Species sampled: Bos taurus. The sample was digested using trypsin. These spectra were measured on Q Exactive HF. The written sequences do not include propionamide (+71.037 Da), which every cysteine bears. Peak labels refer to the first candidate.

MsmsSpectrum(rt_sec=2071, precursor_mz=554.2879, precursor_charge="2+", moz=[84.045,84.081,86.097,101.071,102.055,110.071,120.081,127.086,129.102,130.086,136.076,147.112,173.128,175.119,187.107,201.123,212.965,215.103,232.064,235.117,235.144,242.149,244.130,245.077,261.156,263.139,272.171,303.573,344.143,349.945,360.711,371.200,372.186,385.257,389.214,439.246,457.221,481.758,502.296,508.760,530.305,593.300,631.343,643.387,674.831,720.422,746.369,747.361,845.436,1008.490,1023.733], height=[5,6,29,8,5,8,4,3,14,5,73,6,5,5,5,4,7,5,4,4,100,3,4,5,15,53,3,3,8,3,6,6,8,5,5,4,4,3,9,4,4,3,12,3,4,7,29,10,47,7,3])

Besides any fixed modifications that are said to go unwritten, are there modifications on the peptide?
No.

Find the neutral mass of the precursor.
Mass (neutral) 1106.561 Da, computed as (m/z − 1.00728) × 2.

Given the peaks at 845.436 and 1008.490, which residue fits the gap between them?
Difference 163.054, in line with tyrosine (Y) (residue mass 163.063).

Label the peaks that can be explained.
[(147.112, "y1"), (261.156, "y2"), (389.214, "y3"), (502.296, "y4"), (631.343, "y5"), (746.369, "y6"), (845.436, "y7"), (1008.490, "y8"), (263.139, "b2"), (129.102, "y1-H2O"), (130.086, "y1-NH3"), (244.130, "y2-NH3"), (371.200, "y3-H2O"), (372.186, "y3-NH3"), (235.144, "a2"), (187.107, "int. VD-CO"), (215.103, "int. VD"), (242.149, "int. LQ"), (245.077, "int. DE"), (344.143, "int. VDE"), (84.045, "Imm-E-H2O"), (84.081, "Imm-K-NH3"), (86.097, "Imm-L/I"), (101.071, "Imm-Q"), (102.055, "Imm-E"), (136.076, "Imm-Y")]

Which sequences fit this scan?
- VYVDELQNK	confident

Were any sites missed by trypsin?
No missed sites.

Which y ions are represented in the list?
y1, y2, y3, y4, y5, y6, y7 and y8.

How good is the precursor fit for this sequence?
+0.4 ppm, based on a calculated m/z of 554.2877.